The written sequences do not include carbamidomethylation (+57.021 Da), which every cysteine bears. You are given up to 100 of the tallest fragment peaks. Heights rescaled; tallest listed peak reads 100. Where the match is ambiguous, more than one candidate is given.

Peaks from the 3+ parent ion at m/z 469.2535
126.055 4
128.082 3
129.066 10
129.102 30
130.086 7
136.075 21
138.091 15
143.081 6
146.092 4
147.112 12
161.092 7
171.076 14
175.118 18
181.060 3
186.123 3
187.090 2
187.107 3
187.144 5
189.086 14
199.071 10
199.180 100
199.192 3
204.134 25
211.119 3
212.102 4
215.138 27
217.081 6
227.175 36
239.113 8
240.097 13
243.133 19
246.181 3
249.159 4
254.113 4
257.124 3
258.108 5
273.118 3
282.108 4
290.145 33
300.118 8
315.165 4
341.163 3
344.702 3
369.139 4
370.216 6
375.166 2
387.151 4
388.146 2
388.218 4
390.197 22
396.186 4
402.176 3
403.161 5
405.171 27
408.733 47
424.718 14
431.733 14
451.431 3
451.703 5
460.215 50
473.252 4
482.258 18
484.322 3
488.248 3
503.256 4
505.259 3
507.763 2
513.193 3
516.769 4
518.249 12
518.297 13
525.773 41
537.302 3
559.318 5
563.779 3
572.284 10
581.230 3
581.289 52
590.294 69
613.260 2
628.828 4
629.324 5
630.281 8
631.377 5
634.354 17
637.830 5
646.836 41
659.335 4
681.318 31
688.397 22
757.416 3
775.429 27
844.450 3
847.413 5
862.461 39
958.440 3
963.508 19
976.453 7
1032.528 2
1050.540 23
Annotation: y1-H2O+ (129.10), y1-NH3+ (130.09), y1+ (147.11), internal ST-CO (161.09), internal ST-H2O (171.08), y2-H2O+ (186.12), y4-NH3++ (187.09), y2-NH3+ (187.11), internal ST (189.09), internal ES-H2O (199.07), a2+ (199.18), y2+ (204.13), internal LE-CO (215.14), internal ES (217.08), b2+ (227.18), internal LE (243.13), y3-H2O+ (315.17), y7++ (344.70), y8++ (388.22), y4+ (390.20), y9++ (431.73), y10-H2O++ (473.25), y10++ (482.26), y11-H2O++ (516.77), y5+ (518.30), y11++ (525.77), y12-H2O++ (581.29), y12++ (590.29), y6+ (631.38), y13-H2O++ (637.83), y13++ (646.84), y7+ (688.40), y8-H2O+ (757.42), y8+ (775.43), y9-H2O+ (844.45), y9+ (862.46), y10+ (963.51), y11-H2O+ (1032.53), y11+ (1050.54)
Plausible peptides:
  ILESTSSGLKGEGK | 0.99
Mods: none
Theoretical neutral mass: 1404.7460 Da
Precursor error: -5.2 ppm
Intensity explained: 60%
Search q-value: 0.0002
Protein: Nitrogen regulatory protein P-II (NVIE_014550, A0A060HQ70)
Protein positions: 79-92
Taxon: Nitrososphaera viennensis
Precursor neutral mass: 1404.739 Da

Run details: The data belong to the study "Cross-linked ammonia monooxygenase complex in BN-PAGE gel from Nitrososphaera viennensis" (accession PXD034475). The sample derives from Nitrososphaera viennensis EN76. Proteolysis was carried out with trypsin. Precursors were fragmented using HCD; instrument: Q Exactive HF.